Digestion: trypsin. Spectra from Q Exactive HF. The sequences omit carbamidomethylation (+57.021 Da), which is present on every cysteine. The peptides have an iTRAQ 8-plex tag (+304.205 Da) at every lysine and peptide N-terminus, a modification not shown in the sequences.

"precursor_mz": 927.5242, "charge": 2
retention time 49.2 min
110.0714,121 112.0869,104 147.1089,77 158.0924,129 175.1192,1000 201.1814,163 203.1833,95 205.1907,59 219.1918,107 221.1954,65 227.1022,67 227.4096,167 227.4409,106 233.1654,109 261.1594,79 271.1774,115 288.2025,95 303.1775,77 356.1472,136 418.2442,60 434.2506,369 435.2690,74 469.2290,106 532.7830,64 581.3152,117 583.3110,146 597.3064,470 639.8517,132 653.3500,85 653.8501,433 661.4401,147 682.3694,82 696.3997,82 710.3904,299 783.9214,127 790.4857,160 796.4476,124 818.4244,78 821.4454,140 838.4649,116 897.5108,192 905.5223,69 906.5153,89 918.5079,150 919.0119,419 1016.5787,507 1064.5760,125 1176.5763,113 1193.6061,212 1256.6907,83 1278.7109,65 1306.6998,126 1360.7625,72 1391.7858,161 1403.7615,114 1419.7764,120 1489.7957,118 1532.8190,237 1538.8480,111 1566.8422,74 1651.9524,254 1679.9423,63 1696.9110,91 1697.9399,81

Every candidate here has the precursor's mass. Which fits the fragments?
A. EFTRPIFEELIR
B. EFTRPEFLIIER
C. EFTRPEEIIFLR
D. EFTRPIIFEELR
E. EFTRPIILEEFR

Option C: EFTRPEEIIFLR. In terms of matched b and y ions, the counts are 10 for A, 10 for B, 21 for C, 10 for D and 7 for E.

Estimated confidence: confident, 99%
Ions assigned:
175.1192	y1
288.2025	y2
435.2690	y3
661.4401	y5
790.4857	y6
1016.5787	y8
434.2506	b1
581.3152	b2
682.3694	b3
838.4649	b4
1064.5760	b6
532.7830	b6²⁺
1193.6061	b7
597.3064	b7²⁺
1306.6998	b8
653.8501	b8²⁺
1419.7764	b9
710.3904	b9²⁺
1566.8422	b10
783.9214	b10²⁺
1679.9423	b11
158.0924	y1-NH3
271.1774	y2-NH3
418.2442	y3-NH3
1256.6907	y10-NH3
1403.7615	y11-NH3
821.4454	b4-NH3
1176.5763	b7-NH3
1391.7858	a9
1538.8480	a10
918.5079	p-H2O²⁺
919.0119	p-NH3²⁺
227.1022	internal PE
233.1654	internal IF-CO
261.1594	internal IF
356.1472	internal PEE
469.2290	internal PEEI
112.0869	immonium R-NH3